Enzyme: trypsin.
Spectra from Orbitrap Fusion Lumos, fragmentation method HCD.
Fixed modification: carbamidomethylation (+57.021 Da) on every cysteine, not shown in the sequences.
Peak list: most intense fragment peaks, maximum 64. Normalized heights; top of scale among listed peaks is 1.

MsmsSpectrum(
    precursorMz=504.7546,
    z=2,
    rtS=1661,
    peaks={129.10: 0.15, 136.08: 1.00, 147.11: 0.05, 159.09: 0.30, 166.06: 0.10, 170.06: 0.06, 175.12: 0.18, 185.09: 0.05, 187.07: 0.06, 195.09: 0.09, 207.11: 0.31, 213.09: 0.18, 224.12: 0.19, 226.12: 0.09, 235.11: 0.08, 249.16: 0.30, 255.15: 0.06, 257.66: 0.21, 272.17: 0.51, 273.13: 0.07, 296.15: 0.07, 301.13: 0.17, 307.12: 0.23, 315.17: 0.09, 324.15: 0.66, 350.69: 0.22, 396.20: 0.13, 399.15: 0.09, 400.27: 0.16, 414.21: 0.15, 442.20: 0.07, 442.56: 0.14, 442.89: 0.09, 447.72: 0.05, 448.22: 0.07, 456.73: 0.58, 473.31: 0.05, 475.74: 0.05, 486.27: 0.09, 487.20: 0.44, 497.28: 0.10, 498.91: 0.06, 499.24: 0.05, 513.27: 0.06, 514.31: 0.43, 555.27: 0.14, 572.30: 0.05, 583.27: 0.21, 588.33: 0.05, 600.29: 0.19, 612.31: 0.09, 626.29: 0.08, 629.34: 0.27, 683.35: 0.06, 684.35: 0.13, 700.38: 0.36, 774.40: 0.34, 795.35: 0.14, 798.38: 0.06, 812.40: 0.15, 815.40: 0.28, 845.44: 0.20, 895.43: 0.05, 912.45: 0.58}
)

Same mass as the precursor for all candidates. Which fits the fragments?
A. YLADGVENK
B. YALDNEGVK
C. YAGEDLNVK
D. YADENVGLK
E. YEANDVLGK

Which one? C, YAGEDLNVK. The b and y ion matches total 2 for A, 4 for B, 6 for C, 4 for D and 2 for E.

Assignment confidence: firm
Assignments:
y1-H2O: 129.10
imm(Y): 136.08
y1: 147.11
a2: 207.11
b2: 235.11
y8-H2O^2: 414.21
y4: 473.31
y5: 588.33
y7: 774.40
y8: 845.44
Further peaks fit a co-eluting peptide: WHYIPDADNKPR/3 at m/z 504.58, with y1 175.12, y2 272.17, b2 324.15, y3 400.27, y4 514.31, b4 600.29, y5 629.34, y6 700.38, y7 815.40, y8 912.45